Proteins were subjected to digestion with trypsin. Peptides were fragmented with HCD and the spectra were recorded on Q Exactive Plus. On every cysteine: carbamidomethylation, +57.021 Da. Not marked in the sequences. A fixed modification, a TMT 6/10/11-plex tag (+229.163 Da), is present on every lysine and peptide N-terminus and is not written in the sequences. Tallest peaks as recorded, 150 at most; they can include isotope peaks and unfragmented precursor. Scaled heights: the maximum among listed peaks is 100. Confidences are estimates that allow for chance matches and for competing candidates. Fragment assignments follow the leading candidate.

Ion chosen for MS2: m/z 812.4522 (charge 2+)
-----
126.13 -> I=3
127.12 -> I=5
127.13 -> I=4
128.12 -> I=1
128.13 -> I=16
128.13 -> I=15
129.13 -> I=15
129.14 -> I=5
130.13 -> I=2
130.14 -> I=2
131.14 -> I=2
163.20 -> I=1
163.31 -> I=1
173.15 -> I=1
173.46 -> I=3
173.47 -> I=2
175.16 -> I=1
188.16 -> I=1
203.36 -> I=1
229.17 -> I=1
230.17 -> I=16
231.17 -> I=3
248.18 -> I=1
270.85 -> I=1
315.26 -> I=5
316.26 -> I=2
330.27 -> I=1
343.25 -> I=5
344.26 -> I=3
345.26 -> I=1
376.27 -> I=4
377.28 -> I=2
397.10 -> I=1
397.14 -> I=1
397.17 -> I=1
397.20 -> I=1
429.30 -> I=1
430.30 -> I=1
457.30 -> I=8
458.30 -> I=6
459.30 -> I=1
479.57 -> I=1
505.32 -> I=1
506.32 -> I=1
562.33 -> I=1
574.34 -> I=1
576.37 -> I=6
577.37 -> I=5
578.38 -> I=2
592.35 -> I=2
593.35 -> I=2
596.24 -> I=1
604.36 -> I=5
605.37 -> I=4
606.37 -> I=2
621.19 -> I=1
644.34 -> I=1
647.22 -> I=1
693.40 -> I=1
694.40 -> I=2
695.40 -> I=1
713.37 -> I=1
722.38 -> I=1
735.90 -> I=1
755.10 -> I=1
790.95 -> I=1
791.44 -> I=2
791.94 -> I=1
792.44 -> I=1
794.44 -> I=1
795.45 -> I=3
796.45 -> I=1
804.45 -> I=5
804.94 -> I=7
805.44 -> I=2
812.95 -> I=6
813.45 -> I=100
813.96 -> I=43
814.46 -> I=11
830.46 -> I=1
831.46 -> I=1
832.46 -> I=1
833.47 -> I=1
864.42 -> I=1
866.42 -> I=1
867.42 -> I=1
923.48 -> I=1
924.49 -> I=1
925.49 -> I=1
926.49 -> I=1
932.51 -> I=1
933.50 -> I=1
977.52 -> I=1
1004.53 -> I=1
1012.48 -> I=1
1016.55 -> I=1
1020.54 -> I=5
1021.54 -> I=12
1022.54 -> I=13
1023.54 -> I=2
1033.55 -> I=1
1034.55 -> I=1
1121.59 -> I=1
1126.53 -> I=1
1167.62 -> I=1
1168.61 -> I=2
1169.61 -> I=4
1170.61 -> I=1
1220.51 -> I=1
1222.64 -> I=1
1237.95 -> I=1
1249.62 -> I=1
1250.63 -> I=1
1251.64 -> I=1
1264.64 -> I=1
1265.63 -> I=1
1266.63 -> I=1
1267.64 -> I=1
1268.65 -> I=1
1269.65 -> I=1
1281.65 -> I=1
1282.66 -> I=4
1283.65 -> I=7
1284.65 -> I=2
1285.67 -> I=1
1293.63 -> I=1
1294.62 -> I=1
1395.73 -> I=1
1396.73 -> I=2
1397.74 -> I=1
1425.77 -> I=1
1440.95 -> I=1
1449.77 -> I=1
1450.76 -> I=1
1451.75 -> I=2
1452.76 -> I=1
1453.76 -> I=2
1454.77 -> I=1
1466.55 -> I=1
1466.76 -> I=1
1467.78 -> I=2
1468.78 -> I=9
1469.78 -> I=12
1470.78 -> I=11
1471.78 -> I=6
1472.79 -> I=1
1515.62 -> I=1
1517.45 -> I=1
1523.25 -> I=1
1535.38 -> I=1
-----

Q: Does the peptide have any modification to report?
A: No, nothing to report.

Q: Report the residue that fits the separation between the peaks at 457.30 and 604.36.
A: Spacing 147.06 -> phenylalanine (F), residue mass 147.07.

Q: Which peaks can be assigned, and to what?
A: 126.13 reporter ion | 127.12 reporter ion | 127.13 reporter ion | 128.12 reporter ion | 128.13 reporter ion | 128.13 reporter ion | 129.13 reporter ion | 129.14 reporter ion | 130.13 reporter ion | 130.14 reporter ion | 131.14 reporter ion | 230.17 cleaved tag | 231.17 cleaved tag M+1 | 315.26 a1 | 316.26 a1 M+1 | 343.25 b1 | 376.27 y1 | 377.28 y1 M+1 | 429.30 a2 | 430.30 a2 M+1 | 457.30 b2 | 505.32 y2 | 506.32 y2 M+1 | 574.34 y3-H2O | 576.37 a3 | 592.35 y3 | 604.36 b3 | 605.37 b3 M+1 | 606.37 b3 M+2 | 693.40 y4 | 794.44 y5 | 830.46 b5 | 923.48 y6 | 1020.54 y7 | 1281.65 y9

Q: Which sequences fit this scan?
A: INFPETTSEK - 99%

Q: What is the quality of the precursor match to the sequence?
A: The calculated m/z is 812.4533, so the error is -1.4 ppm.

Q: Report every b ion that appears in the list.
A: b1, b2, b3 and b5.

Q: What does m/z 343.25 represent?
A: The peak at m/z 343.25 is assigned to b1, which represents the first residue (I), charge 1+.